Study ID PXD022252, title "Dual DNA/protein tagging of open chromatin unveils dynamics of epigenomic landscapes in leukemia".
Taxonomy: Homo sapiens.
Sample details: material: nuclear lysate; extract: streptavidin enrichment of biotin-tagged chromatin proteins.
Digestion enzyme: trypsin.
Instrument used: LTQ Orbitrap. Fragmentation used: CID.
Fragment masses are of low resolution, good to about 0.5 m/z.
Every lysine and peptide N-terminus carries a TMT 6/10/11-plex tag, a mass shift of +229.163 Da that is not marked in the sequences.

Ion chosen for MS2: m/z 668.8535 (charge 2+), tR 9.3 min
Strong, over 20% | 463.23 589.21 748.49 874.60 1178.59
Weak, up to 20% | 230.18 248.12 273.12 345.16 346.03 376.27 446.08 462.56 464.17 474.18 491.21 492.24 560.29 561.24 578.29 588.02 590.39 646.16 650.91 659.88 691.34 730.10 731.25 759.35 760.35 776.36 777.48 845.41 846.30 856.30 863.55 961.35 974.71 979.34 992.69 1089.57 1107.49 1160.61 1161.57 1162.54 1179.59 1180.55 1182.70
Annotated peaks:
b_1+ 345.16
y_1+ 376.27
y_2+ 463.23
y_2+ 13C 464.17
b_2+ 474.18
y_3+ 578.29
b_3+ 589.21
b_3+ 13C 590.39
b_4+ 646.16
parent-H2O++ 659.88
y_5+ 748.49
b_5+ 759.35
b_5+ 13C 760.35
y_6-H2O+ 845.41
y_6-H2O+ 13C 846.30
y_6+ 863.55
b_7+ 961.35
Call: DEDGLDSK
Conf.: 99%
Monoisotopic mass: 1335.6924 Da
Matched intensity: 61%
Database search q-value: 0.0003
Source protein: PHD finger protein 3 (PHF3, Q92576)
Position in protein: 230-237
Measured neutral mass: 1335.692 Da